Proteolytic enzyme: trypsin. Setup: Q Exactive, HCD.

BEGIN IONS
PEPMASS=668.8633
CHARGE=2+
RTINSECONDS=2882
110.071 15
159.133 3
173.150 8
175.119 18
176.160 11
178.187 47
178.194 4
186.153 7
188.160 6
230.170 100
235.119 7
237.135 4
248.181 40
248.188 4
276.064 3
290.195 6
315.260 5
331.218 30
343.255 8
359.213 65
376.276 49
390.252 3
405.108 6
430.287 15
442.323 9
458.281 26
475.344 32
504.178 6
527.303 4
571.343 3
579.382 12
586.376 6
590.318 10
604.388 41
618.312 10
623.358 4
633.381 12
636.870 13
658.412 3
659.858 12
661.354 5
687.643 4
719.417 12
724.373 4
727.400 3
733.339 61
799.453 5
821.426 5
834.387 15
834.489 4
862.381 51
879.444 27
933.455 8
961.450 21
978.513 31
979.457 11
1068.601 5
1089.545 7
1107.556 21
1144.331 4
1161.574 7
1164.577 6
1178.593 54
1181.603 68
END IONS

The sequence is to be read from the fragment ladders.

The neutral mass of the precursor (m/z 668.8633, 2+) is 1335.712 Da.

The y-ion series, read from the C-terminus, with a start of 19.018 (water plus a proton):
y1 376.276: +357.258 = K(+229.16)
y2 475.344: +99.068 = V
y3 604.388: +129.044 = E
y4 719.417: +115.029 = D
y5 879.444: +160.027 = C(+57.02)
y6 978.513: +99.069 = V
Last y ion to whole peptide (MH+): 358.21 = E with the terminal +229.16

Stepping through the b ions from the N-terminus, beginning from a proton (1.007):
b1 359.213: +358.206 = E with the terminal +229.16
b2 458.281: +99.068 = V
b3 618.312: +160.031 = C(+57.02)
b4 733.339: +115.027 = D
b5 862.381: +129.042 = E
b6 961.450: +99.069 = V
Subtracting water and the last b ion from MH+: 357.26 = K(+229.16)

The matched peptide reads (tmt)-EVC(cam)DEVK(tmt) and has a calculated mass of 1335.711 Da.

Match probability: 0.99
Marked peaks:
whole tag	230.170
internal C(cam)D	276.064
a1	331.218
b1	359.213
y1	376.276
internal C(cam)DE	405.108
a2	430.287
b2	458.281
y2	475.344
internal VC(cam)DE	504.178
y3-H2O	586.376
a3	590.318
y3	604.388
b3	618.312
parent-H2O²⁺	659.858
y4	719.417
b4	733.339
a5	834.387
b5	862.381
y5	879.444
a6	933.455
b6	961.450
y6	978.513